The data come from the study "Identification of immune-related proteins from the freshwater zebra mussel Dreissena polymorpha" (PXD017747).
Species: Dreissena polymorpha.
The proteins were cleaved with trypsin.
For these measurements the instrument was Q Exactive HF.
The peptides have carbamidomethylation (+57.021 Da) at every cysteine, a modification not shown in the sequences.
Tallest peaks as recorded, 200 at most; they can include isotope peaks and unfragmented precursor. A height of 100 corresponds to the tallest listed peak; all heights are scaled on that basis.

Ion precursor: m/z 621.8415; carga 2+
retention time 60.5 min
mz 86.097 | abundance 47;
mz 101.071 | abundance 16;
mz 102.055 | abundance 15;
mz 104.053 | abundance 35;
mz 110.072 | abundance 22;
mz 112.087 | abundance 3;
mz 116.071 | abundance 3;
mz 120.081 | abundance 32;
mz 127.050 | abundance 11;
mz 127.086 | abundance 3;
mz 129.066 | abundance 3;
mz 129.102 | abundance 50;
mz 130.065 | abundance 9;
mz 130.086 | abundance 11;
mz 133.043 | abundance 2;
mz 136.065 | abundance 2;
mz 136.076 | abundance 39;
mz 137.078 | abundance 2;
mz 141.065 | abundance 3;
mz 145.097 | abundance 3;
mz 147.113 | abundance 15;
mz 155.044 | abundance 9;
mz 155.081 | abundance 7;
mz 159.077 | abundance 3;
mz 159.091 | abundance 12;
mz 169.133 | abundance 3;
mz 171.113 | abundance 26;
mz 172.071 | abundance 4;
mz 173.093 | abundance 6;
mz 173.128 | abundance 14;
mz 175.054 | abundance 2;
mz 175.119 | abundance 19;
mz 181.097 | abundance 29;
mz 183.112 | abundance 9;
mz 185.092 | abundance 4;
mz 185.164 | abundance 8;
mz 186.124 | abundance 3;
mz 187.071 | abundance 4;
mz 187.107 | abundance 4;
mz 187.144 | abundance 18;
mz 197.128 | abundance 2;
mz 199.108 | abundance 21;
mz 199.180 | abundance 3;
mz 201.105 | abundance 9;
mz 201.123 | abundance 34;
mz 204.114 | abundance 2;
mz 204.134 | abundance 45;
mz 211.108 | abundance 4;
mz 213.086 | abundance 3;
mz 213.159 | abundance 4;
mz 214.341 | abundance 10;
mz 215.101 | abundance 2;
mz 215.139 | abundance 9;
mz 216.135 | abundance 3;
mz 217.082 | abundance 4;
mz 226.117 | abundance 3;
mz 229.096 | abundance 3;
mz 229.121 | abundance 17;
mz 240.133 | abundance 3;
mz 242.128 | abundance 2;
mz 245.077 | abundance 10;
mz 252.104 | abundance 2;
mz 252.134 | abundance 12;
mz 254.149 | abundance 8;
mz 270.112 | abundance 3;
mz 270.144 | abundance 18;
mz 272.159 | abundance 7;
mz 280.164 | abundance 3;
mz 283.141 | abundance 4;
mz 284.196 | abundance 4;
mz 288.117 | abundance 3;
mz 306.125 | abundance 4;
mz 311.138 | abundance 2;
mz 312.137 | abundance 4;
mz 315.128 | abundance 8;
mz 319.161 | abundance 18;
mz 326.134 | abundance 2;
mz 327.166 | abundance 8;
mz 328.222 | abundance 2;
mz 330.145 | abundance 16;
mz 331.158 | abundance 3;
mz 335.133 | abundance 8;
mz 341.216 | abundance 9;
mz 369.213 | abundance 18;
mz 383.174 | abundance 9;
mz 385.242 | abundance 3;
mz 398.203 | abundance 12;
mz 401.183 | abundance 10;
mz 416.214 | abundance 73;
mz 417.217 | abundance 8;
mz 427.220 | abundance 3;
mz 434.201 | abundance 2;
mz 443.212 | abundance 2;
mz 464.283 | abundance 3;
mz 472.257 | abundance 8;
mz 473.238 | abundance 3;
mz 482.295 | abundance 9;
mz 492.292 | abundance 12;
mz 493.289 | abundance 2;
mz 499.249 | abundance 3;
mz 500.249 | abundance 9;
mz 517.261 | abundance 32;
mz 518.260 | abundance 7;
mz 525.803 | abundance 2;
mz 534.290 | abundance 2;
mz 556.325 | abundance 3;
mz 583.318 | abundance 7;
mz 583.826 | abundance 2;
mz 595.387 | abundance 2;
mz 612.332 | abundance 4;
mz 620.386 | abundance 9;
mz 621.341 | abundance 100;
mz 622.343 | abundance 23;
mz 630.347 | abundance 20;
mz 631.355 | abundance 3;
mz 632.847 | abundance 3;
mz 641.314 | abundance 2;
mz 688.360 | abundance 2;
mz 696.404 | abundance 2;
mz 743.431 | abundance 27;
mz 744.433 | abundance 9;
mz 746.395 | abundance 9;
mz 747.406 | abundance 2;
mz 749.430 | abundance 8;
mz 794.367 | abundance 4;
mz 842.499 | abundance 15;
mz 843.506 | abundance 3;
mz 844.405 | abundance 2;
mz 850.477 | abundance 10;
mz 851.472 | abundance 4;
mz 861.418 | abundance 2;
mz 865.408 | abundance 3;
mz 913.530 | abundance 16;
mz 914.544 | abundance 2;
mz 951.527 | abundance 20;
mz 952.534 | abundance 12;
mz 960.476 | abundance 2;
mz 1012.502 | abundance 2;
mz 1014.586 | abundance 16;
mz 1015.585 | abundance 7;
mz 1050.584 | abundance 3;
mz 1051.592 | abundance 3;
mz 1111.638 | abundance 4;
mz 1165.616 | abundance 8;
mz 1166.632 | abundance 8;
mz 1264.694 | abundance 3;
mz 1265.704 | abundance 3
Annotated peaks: 147.113 = y1 +K, 204.134 = y2 +G, 319.161 = y3 +D, 416.214 = y4 +P, 517.261 = y5 +T, 630.347 = y6 +I, 743.431 = y7 +L, 842.499 = y8 +V, 913.530 = y9 +A, 1014.586 = y10 +T, 1111.638 = y11 +P, 556.325 = y11++, 330.145 = b3 +MPT, 401.183 = b4 +A, 500.249 = b5 +V, 129.102 = y1-H2O, 130.086 = y1-NH3, 186.124 = y2-H2O, 187.107 = y2-NH3, 398.203 = y4-H2O, 499.249 = y5-H2O, 612.332 = y6-H2O, 312.137 = b3-H2O, 383.174 = b4-H2O, 201.105 = a2, 472.257 = a5, 252.134 = int. PTA-H2O, 254.149 = int. TAV-H2O, 270.144 = int. PTA, 272.159 = int. TAV, 284.196 = int. AVL, 328.222 = int. LIT, 369.213 = int. PTAV, 385.242 = int. TAVL, 427.220 = int. ITPD, 482.295 = int. PTAVL, 86.097 = imm L/I, 104.053 = imm M, 417.217 = y4 M+1, 518.260 = y5 M+1, 631.355 = y6 M+1, 744.433 = y7 M+1, 843.506 = y8 M+1, 1015.585 = y10 M+1
Candidate sequences: {"MPTAVLITPDGK": "99%"}
Modifications: none; Chemical formula: C55H95N13O17S; Calculated monoisotopic mass: 1241.6690 Da; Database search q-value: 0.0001; Order taken from the database: none